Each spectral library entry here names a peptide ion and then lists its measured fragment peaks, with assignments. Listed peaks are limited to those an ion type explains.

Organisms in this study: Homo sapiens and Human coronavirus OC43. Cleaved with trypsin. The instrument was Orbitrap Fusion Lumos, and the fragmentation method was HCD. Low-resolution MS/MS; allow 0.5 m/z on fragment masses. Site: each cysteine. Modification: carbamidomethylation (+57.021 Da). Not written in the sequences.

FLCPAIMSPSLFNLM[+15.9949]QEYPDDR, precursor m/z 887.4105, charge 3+
(175.17, 213) "y1"
(233.17, 263) "a2"
(261.17, 216) "b2"
(290.20, 455) "y2"
(387.17, 187) "y3-H2O"
(421.17, 496) "b3"
(502.25, 1000) "y4"
(518.12, 191) "b4"
(589.27, 249) "b5"
(665.22, 559) "y5"
(666.13, 227) "y5 iso1"
(702.46, 314) "b6"
(779.17, 228) "y12 2+"
(794.33, 292) "y6"
(892.45, 221) "a8"
(922.39, 436) "y7"
(1069.37, 340) "y8"
(1070.46, 236) "y8 iso1"
(1182.56, 180) "y9"
Confidence: 0.99